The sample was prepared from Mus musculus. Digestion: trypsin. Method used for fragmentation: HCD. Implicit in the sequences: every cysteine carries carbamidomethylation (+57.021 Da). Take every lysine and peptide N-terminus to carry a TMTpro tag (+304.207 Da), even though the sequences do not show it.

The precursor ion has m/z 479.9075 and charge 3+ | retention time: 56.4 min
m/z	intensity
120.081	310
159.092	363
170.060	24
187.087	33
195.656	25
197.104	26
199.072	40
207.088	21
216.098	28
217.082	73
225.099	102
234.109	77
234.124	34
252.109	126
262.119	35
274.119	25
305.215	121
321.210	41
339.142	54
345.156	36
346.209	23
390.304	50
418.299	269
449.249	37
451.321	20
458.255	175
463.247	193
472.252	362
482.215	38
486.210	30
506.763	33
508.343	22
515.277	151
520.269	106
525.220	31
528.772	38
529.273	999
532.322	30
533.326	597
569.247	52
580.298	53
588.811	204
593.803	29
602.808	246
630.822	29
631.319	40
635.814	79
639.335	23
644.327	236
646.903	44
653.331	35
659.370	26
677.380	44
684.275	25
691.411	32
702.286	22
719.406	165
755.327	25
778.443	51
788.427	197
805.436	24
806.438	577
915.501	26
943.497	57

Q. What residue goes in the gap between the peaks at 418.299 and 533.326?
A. Here the gap is 115.027, a match for aspartate (D) with its residue mass of 115.027.

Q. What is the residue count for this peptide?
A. 9 amino acid residues.

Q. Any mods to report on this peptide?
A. Nope.

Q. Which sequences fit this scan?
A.
#1 LDWSHNFTN - secure

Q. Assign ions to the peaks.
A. {"imm(F)": 120.08, "imm(W)": 159.09, "int SH-CO": 197.10, "int SH-H2O": 207.09, "y2-H2O": 216.10, "y2-NH3": 217.08, "int SH": 225.10, "y2": 234.11, "int NF-CO": 234.12, "int HN": 252.11, "int NF": 262.12, "int WS": 274.12, "intact tag": 305.22, "int SHN": 339.14, "a1": 390.30, "b1": 418.30, "b5-H2O²⁺": 463.25, "b5²⁺": 472.25, "int SHNF": 486.21, "b6-H2O²⁺": 520.27, "int WSHN": 525.22, "b6²⁺": 529.27, "b2": 533.33, "b7-H2O²⁺": 593.80, "b7²⁺": 602.81, "b8-H2O²⁺": 644.33, "b8²⁺": 653.33, "a3": 691.41, "y6-NH3": 702.29, "b3": 719.41, "a4": 778.44, "b4-H2O": 788.43, "b4": 806.44, "a5": 915.50, "b5": 943.50}